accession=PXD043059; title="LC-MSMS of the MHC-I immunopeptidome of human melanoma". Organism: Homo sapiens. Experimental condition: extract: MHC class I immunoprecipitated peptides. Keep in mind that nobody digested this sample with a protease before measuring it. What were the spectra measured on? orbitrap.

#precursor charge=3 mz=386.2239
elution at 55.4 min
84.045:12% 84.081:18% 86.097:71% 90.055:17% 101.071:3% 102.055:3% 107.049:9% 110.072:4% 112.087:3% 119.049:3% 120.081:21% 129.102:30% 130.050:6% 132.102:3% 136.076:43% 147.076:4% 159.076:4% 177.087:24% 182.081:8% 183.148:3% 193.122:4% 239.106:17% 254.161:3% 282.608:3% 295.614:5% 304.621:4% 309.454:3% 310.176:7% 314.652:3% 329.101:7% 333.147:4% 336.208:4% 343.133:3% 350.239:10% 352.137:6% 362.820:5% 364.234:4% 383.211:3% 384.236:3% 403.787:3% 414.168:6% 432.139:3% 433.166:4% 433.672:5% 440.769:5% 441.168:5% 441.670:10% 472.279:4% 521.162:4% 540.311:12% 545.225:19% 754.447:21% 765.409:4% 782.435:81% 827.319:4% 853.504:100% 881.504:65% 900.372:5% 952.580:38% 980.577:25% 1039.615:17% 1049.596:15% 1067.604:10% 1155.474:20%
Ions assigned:
- 90.055: y1
- 177.087: y2
- 254.161: b2
- 782.435: b6
- 881.504: b7
- 980.577: b8
- 1067.604: b9
- 159.076: y2-H2O
- 540.311: b4-NH3
- 765.409: b6-NH3
- 383.211: b6-NH3++
- 1049.596: b9-H2O
- 754.447: a6
- 952.580: a8
- 1039.615: a9
- 84.045: Imm-Q-NH3
- 101.071: Imm-Q
- 112.087: Imm-R-NH3
- 120.081: Imm-F
Putative peptide: RPRFPQVVSA, probability 98%
Theoretical neutral mass: 1155.6513 Da
Mass error: -1.2 ppm
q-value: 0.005
From protein: Ephrin type-B receptor 4 (EPHB4, P54760)
Protein positions: 864-873
Organism: Homo sapiens
Stretches of unproven order: R1-P2, R3-Q6